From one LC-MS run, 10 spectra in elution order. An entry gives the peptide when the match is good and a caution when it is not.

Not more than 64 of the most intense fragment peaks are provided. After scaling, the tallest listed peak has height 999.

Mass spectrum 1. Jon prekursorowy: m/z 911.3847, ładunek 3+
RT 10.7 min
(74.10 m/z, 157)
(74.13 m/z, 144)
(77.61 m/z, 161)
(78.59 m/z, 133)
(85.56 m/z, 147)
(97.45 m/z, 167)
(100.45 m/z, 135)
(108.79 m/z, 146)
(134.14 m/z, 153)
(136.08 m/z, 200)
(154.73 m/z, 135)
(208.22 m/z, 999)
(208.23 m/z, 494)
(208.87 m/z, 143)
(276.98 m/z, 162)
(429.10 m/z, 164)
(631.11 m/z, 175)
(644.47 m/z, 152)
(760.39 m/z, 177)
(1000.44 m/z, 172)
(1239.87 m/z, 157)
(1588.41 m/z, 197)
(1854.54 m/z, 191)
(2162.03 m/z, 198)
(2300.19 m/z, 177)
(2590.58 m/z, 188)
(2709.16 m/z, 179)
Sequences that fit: no confident match

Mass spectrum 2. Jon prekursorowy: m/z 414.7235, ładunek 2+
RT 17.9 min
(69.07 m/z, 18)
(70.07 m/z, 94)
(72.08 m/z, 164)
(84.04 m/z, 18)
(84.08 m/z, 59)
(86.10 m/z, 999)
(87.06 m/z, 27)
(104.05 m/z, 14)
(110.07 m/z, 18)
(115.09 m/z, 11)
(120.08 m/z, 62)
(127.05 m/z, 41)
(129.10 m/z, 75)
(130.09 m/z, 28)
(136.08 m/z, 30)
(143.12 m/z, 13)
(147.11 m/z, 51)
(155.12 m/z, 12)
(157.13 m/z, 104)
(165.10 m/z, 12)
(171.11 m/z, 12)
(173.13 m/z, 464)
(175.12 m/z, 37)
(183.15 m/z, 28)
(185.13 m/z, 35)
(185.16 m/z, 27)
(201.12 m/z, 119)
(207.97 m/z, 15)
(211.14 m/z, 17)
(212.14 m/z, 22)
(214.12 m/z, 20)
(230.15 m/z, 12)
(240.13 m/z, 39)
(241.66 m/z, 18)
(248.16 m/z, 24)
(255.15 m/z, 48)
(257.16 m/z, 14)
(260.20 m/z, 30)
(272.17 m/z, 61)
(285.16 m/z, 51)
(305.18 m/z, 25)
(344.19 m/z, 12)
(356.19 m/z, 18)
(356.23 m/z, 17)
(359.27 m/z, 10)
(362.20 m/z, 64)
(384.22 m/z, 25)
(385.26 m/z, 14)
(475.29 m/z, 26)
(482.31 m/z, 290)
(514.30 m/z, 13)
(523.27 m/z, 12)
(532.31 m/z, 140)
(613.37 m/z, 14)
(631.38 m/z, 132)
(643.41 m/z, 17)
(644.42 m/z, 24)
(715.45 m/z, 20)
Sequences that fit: not identified

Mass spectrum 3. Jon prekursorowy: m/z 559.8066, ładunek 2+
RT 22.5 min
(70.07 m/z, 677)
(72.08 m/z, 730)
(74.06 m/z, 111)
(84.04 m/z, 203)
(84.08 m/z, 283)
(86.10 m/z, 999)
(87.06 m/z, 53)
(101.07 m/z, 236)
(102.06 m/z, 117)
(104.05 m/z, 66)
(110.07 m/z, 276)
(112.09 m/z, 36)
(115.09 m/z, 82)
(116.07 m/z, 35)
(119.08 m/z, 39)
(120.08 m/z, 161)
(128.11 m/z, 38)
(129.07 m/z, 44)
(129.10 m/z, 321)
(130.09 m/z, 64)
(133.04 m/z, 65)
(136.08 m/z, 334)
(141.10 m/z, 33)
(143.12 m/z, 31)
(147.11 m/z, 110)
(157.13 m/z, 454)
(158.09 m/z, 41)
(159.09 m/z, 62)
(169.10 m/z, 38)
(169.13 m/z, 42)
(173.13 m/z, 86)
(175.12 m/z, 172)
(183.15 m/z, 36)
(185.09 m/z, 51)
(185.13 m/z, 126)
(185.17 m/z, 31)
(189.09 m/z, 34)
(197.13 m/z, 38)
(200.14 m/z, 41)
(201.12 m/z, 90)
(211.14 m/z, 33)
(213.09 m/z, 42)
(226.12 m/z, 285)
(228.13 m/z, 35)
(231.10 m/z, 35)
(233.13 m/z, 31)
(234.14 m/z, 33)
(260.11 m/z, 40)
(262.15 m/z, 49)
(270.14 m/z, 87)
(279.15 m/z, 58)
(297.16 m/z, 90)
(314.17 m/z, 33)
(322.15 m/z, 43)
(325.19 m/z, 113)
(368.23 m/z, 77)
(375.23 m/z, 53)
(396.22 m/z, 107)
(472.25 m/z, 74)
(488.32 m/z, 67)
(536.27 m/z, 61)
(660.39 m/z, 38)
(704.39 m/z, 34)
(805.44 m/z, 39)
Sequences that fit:
1. LAETTDK(gg)VK, probability 0.70
2. other, probability 0.30
Peaks accounted for:
86.10: immonium L/I
72.08: immonium V
157.13: a2
129.10: y1-H2O
84.08: immonium K-NH3
84.04: immonium E-H2O
185.13: b2
102.06: immonium E
74.06: immonium T
147.11: y1
488.32: y3
130.09: y1-NH3
805.44: y6
704.39: y5
314.17: b3

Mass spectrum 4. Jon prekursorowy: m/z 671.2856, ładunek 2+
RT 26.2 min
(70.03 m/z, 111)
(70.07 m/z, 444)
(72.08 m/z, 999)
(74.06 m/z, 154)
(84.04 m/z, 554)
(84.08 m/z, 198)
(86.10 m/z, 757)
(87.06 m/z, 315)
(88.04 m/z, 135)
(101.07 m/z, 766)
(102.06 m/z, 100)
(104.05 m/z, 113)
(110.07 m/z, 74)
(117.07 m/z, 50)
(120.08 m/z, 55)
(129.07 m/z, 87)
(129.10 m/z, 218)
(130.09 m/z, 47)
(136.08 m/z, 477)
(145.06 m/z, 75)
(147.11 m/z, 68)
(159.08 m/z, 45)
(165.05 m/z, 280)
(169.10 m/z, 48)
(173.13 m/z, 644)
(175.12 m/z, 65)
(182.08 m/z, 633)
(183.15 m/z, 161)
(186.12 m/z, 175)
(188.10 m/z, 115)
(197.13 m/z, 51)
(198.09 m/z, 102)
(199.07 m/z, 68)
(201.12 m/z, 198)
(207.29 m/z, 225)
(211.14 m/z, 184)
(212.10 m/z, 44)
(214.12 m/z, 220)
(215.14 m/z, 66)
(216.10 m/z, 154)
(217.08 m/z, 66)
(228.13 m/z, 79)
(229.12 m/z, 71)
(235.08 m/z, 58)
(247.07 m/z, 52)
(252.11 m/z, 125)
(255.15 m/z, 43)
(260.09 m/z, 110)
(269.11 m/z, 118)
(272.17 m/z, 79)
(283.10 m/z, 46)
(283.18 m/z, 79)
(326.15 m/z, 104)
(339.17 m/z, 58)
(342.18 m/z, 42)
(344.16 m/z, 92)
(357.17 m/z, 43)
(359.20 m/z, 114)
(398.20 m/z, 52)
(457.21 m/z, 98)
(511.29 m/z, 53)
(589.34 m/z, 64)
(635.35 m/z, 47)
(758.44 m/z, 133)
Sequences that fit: unassigned

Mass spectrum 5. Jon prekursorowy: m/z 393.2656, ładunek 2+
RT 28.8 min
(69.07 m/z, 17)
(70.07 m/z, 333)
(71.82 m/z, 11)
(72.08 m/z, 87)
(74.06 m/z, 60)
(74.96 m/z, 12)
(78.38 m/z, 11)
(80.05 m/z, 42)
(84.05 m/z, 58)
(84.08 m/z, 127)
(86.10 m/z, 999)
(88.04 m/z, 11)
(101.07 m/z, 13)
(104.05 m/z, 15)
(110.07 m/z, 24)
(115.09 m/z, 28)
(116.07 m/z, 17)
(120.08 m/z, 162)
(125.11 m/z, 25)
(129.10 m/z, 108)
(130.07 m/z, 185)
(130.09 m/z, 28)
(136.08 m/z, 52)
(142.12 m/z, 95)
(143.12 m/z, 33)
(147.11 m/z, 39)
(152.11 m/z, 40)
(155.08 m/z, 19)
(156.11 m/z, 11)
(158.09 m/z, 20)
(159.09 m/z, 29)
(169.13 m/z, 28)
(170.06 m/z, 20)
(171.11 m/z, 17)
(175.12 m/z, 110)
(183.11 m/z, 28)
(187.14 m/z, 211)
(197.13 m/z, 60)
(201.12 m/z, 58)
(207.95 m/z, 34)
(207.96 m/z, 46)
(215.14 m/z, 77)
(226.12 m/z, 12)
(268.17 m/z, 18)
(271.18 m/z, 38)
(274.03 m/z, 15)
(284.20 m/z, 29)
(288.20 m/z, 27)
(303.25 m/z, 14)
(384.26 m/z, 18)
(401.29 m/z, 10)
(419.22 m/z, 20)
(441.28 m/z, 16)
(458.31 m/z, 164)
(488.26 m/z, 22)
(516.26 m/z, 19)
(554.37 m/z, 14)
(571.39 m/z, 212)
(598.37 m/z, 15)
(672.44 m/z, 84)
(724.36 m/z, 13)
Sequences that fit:
1. IGITILR, probability 0.40
2. LGITLLR, probability 0.40
3. other, probability 0.20
The I/L forms fit the peaks equally well.
Peaks accounted for under the best match:
86.10: immonium L/I
175.12: y1
672.44: y6
74.06: immonium T
271.18: y2-NH3
143.12: a2
284.20: b3
288.20: y2
158.09: y1-NH3
384.26: p-H2O 2+
171.11: b2
401.29: y3

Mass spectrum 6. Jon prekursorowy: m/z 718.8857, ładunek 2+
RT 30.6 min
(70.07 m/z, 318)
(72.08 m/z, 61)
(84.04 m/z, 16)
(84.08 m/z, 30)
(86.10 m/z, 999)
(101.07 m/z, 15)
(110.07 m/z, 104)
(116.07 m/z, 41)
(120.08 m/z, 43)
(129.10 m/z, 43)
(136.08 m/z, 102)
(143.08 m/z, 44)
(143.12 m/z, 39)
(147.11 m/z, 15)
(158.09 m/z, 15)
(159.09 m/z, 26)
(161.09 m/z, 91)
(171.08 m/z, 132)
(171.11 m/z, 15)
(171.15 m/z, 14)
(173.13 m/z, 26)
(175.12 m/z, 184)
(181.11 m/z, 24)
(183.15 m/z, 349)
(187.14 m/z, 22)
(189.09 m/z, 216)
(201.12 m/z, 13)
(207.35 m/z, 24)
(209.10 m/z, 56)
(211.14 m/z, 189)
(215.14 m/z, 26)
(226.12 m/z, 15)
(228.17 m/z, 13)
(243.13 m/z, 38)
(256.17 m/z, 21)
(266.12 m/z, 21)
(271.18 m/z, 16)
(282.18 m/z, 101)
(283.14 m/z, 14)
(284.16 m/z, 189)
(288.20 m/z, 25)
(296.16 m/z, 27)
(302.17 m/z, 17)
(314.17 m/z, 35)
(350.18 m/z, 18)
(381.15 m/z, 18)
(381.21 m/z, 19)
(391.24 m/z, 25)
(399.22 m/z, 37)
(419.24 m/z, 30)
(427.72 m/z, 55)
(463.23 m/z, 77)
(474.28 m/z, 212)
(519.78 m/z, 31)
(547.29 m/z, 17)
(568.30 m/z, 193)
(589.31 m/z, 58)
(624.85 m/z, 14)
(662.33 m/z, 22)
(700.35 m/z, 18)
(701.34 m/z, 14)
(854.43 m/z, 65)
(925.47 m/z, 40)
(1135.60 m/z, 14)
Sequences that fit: unassigned

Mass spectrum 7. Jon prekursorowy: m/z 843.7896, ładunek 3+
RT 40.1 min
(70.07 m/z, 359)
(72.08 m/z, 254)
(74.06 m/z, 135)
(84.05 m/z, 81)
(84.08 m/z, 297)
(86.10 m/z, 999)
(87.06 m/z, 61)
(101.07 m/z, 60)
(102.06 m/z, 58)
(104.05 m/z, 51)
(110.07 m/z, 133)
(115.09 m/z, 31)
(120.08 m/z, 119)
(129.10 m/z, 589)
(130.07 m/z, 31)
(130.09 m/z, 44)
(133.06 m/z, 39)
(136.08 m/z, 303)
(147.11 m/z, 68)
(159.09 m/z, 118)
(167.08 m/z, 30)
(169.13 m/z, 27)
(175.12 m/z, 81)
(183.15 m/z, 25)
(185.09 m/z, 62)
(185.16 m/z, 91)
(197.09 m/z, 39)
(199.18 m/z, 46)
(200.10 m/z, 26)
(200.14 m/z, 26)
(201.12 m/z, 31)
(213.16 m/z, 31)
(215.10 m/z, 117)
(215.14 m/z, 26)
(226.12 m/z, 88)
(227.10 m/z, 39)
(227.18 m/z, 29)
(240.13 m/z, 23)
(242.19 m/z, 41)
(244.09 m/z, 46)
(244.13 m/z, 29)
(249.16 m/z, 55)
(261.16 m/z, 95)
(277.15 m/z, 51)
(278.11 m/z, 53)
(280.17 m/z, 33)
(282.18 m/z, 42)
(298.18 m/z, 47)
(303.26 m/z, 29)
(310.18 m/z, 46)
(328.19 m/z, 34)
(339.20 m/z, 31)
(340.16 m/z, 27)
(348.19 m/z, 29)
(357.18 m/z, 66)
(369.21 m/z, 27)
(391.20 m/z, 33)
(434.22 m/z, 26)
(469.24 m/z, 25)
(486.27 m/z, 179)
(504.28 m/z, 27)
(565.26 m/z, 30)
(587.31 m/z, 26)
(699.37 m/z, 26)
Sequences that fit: no confident match

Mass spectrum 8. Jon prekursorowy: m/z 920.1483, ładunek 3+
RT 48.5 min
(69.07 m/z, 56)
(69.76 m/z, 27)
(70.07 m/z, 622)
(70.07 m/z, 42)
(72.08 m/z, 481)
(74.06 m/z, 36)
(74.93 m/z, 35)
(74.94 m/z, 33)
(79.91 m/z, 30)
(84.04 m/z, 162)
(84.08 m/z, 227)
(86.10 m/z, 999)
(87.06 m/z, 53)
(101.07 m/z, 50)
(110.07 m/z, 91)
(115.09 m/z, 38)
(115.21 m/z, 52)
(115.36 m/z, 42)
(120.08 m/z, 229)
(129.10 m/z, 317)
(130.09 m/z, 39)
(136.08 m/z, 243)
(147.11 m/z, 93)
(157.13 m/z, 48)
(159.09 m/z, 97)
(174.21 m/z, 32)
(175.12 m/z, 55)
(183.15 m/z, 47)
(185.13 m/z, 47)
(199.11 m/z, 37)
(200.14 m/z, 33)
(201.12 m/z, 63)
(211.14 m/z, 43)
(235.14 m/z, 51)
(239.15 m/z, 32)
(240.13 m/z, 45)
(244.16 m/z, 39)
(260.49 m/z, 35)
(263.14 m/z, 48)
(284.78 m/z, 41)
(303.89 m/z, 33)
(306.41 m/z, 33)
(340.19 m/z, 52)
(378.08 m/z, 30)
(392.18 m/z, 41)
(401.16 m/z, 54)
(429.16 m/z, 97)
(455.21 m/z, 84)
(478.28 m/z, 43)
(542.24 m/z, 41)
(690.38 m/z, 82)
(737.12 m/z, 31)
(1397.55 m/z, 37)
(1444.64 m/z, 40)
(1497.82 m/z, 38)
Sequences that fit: no reliable match

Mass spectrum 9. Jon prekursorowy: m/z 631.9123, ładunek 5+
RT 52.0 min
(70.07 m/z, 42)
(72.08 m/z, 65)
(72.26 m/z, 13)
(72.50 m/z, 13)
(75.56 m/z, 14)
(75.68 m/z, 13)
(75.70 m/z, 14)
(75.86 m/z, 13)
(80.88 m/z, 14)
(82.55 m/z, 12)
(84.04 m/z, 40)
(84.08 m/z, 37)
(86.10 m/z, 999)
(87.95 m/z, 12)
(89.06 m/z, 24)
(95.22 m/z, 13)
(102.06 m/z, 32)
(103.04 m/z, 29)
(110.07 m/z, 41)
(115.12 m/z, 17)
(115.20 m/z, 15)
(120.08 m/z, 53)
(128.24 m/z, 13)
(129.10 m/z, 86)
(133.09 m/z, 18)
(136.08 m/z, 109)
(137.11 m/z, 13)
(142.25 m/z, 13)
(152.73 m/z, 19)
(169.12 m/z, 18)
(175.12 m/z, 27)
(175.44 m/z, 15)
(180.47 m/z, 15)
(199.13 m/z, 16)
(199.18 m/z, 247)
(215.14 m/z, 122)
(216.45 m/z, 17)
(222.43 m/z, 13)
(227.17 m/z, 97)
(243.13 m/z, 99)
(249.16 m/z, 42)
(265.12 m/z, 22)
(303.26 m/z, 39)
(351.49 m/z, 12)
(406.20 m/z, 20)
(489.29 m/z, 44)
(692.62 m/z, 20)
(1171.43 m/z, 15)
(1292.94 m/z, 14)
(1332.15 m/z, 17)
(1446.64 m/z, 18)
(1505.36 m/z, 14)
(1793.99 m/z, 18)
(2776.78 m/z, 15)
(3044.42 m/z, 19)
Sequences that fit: none found

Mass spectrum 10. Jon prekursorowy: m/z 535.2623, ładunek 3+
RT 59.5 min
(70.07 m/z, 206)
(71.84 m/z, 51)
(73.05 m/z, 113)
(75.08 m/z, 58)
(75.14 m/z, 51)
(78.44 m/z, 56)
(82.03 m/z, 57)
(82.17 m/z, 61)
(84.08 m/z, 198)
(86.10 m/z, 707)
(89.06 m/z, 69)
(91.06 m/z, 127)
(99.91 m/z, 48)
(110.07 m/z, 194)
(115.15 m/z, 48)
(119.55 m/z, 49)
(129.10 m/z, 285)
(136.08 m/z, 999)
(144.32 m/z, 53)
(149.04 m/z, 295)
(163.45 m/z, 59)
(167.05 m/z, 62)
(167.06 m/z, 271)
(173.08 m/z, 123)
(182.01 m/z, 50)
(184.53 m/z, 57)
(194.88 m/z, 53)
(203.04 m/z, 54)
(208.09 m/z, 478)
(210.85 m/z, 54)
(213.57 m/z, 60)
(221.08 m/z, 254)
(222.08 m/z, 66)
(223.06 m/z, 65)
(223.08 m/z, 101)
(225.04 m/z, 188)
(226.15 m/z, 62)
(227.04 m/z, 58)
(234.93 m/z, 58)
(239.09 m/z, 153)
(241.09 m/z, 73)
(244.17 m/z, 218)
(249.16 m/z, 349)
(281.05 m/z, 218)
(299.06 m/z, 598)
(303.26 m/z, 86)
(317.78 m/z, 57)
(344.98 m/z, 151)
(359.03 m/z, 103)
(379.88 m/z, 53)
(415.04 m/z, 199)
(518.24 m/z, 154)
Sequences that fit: unknown

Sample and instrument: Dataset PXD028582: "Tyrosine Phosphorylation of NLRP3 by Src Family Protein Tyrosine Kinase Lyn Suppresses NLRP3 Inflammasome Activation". Source organism: Mus musculus. Protein digestion was performed with trypsin. MS/MS acquired on Q Exactive HF.